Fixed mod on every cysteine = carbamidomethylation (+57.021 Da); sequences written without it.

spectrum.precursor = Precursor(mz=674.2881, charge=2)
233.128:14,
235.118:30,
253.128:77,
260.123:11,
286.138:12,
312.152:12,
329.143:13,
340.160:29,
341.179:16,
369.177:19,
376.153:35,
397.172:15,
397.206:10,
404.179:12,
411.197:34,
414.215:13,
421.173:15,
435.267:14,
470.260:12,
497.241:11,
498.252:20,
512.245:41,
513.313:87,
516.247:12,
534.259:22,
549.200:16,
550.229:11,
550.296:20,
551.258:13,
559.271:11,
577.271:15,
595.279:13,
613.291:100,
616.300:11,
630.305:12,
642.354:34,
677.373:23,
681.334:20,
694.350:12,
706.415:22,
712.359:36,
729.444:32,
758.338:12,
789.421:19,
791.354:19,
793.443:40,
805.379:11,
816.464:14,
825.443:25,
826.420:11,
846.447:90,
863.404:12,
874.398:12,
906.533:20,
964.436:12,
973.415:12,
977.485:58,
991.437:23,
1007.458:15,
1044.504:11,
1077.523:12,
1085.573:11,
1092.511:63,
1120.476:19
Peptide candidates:
1. FEEM[+15.9949]NMDLFR (prob. 85%)
2. something unlisted (prob. 15%)
Modifications: oxidation on M4; Formula: C58H86N14O19S2; Precursor error: -1.4 ppm; Explained intensity: 6%; Bond coverage: 3 of 9; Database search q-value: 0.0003; Precursor neutral mass: 1346.562 Da; Order not fixed by the main ion series: F1-N5, L8-R10
Fragment matches: y5++ at 341.179, y3 at 435.267, y4 at 550.296, y5 at 681.334, y8-CH4SO at 1007.458

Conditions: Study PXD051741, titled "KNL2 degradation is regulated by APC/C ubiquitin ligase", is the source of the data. Biological source: Arabidopsis thaliana. Sample details: extract: IgG bead affinity purification, in-gel tryptic digest. Enzyme: trypsin. MS/MS acquired on maXis.